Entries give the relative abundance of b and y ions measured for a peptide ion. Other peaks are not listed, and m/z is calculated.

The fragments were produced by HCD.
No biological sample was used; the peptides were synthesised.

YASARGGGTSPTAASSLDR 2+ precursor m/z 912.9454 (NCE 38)
175.119 999 y1
235.108 256 b2
290.146 84 y2
322.140 175 b3
459.238 50 y9 2+
490.262 60 y4
549.278 167 b5
553.765 54 b12 2+
577.294 139 y5
648.331 120 y6
719.368 144 y7
820.416 66 y8
821.390 94 b9
831.414 75 y18 2+
908.422 238 b10
917.469 374 y9
1004.501 224 y10
1105.548 95 y11
1106.522 96 b12
1162.570 136 y12
1177.560 82 b13
1219.591 159 y13
1248.597 114 b14
1276.613 677 y14
1650.772 353 b18

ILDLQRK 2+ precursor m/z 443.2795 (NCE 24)
147.113 17 y1
227.175 208 b2
272.682 22 y4 2+
303.214 17 y2
330.195 148 y5 2+
342.202 101 b3
370.227 6 b6 2+
386.737 381 y6 2+
431.272 77 y3
455.286 7 b4
544.357 162 y4
659.383 999 y5
739.446 29 b6
772.468 243 y6

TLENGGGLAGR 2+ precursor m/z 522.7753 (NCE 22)
175.119 56 y1
215.139 974 b2
232.140 173 y2
303.178 186 y3
344.182 274 b3
415.709 376 y9 2+
458.225 185 b4
472.251 143 y10 2+
473.283 63 y5
530.305 213 y6
587.326 341 y7
629.289 72 b7
701.369 604 y8
830.411 999 y9

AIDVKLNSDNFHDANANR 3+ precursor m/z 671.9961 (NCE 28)
175.119 60 y1
185.128 190 b2
289.162 12 y2
300.155 674 b3
360.199 46 y3
399.224 81 b4
472.720 83 y8 2+
474.242 81 y4
529.742 210 y9 2+
545.279 282 y5
587.255 74 y10 2+
609.312 17 b11 2+
630.771 139 y11 2+
640.403 135 b6
660.306 619 y6
677.841 107 b12 2+
687.793 528 y12 2+
735.355 148 b13 2+
744.335 997 y13 2+
754.446 17 b7
770.873 19 b14 2+
797.365 273 y7
808.382 999 y14 2+
857.916 231 y15 2+
863.413 18 b16 2+
915.430 656 y16 2+
944.433 65 y8
956.505 97 b9
1058.476 63 y9
1070.548 63 b10
1173.503 15 y10
1217.616 73 b11
1374.578 23 y12

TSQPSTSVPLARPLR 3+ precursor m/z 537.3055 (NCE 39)
175.119 532 y1
189.087 99 b2
288.203 126 y2
385.256 110 y3
411.769 212 y7 2+
461.303 86 y8 2+
504.819 145 y9 2+
555.343 135 y10 2+
598.859 341 y11 2+
647.385 999 y12 2+
822.531 158 y7

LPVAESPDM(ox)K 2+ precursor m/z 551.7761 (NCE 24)
147.113 91 y1
211.144 171 b2
294.148 170 y2
310.213 109 b3
381.250 67 b4
446.708 49 y8 2+
495.234 999 y9 2+
506.228 60 y4
510.292 75 b5
593.260 107 y5
597.324 37 b6
722.303 100 y6
793.340 258 y7
809.404 97 b8
892.408 225 y8
956.439 61 b9
989.461 63 y9

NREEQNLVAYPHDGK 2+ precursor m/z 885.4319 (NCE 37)
147.113 149 y1
204.134 170 y2
319.161 617 y3
442.715 225 b7 2+
456.220 501 y4
529.237 118 b4
553.273 999 y5
771.338 341 b6
787.373 113 y7
884.422 390 b7
983.490 374 b8
1054.528 786 b9
1217.591 920 b10

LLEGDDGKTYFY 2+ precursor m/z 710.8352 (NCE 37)
182.081 929 y1
227.175 999 b2
329.150 397 y2
356.218 66 b3
465.232 427 b9 2+
721.356 87 y5
778.377 108 y6
893.404 132 y7
929.457 94 b9
1065.452 120 y9
1092.521 43 b10
1194.495 44 y10

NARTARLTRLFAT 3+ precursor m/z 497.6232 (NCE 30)
120.066 999 y1
186.087 100 b2
191.103 216 y2
335.691 617 b6 2+
411.248 49 y7 2+
451.255 51 y4
514.273 83 b5
520.807 87 b9 2+
524.817 205 y9 2+
575.341 453 y10 2+
607.356 74 y5
670.374 62 b6
686.402 146 b12 2+
708.404 115 y6
821.488 252 y7